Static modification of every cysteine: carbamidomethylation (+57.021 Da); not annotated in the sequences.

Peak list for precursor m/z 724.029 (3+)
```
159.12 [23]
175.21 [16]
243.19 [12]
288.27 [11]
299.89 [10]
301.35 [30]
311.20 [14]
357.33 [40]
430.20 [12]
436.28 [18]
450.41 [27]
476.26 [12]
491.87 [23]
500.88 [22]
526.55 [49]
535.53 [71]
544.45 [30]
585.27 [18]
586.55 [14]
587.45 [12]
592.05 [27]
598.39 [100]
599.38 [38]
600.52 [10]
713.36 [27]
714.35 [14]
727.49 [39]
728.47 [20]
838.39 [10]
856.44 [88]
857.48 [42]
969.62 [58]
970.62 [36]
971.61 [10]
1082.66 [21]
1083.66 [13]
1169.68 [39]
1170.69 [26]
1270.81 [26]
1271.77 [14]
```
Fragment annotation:
* 175.21 = y1
* 288.27 = y2
* 598.39 = y5
* 299.89 = y5(2+)
* 727.49 = y6
* 856.44 = y7
* 969.62 = y8
* 1082.66 = y9
* 1169.68 = y10
* 1270.81 = y11
* 585.27 = b4
* 713.36 = b5
* 357.33 = b5(2+)
* 450.41 = b6(2+)
* 500.88 = b7(2+)
* 544.45 = b8(2+)
* 838.39 = y7-18
* 430.20 = b3-18
* 535.53 = b8-18(2+)
* 592.05 = b9-18(2+)
* 159.12 = imm. W
* 599.38 = y5 iso1
* 714.35 = b5 iso1
* 728.47 = y6 iso1
* 857.48 = y7 iso1
* 970.62 = y8 iso1
* 1083.66 = y9 iso1
* 1170.69 = y10 iso1
* 1271.77 = y11 iso1
Rank 1: HYFHQWTSLLEEPNVIR with an M+1 precursor
Posterior probability: 30%
Not ruled out: HYFHQWTSLLEEPN(+0.98)VIR (prob. 30%); HYFHQ(+0.98)WTSLLEEPNVIR (prob. 20%)
Measured neutral mass: 2169.065 Da (M+1 peak)

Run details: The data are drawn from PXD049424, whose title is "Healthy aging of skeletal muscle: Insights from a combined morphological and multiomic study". Taxon: Homo sapiens. Recorded for this sample: material: skeletal muscle biopsy; clinical group: healthy (no neuromuscular disorder); extract: whole tissue protein lysate, tryptic digest. The digesting enzyme was trypsin. Fragmentation: HCD; instrument: Orbitrap Fusion Lumos. Fragment m/z values are accurate only to about 0.5.